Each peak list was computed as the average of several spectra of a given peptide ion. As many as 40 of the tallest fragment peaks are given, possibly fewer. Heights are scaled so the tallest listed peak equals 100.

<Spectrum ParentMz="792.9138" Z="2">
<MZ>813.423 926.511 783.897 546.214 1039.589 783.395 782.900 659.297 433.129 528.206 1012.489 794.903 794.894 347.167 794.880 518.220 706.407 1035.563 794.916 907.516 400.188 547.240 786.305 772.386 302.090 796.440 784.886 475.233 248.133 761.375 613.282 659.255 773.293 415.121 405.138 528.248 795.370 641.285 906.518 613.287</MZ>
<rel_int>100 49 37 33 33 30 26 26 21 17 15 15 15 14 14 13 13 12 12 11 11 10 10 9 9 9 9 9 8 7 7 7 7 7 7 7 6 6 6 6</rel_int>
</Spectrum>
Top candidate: EGDMIILPAGIYHR [0.90]
Molecular formula: C71H113N19O20S; Theoretical neutral mass: 1583.8130 Da; Share of listed intensity explained: 57%; Order not shown by the fragments: E1-D3, P8-I11, Y12-R14
Assigned peaks:
475.233 → y3 +YHR
813.423 → y7
926.511 → y8 +L
1039.589 → y9 +I
302.090 → b3 +EGD
433.129 → b4 +M
546.214 → b5 +I
659.297 → b6 +I
772.386 → b7 +L
415.121 → b4-18
528.206 → b5-18
641.285 → b6-18
405.138 → a4
518.220 → a5
783.897 → precursor-18^2

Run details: Derived from Zea mays. Tandem mass spectra were obtained by CID.